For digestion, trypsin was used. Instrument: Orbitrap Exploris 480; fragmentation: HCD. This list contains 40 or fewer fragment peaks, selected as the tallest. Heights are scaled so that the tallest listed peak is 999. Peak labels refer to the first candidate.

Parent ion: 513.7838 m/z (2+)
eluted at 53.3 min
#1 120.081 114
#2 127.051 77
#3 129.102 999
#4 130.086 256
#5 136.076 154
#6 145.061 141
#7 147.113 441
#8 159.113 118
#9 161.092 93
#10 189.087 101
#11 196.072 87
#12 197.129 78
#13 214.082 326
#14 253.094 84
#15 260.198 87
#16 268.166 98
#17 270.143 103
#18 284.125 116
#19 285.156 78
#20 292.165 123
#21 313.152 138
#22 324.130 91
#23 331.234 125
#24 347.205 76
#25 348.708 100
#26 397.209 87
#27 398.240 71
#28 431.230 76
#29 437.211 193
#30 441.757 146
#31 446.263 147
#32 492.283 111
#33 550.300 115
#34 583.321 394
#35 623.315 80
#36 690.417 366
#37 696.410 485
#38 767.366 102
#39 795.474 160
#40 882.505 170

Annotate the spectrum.
147.113: y1, 260.198: y2, 331.234: y3, 446.263: y4, 583.321: y5, 292.165: y5^2, 696.410: y6, 348.708: y6^2, 795.474: y7, 398.240: y7^2, 882.505: y8, 441.757: y8^2, 145.061: b1, 767.366: b7, 129.102: y1-H2O, 130.086: y1-NH3, 214.082: b2-H2O, 313.152: b3-H2O, 253.094: int. HD, 324.130: int. HDA

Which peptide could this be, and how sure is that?
1) (+43.01)-TSVLHDALK - 85%

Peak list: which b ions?
b1 and b7.

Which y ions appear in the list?
y1, y2, y3, y4, y5, y6, y7 and y8.

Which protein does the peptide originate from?
40S ribosomal protein S22 (RPS22, A0ABP0AQF4, Sporothrix eucalyptigena), residues 4 to 12.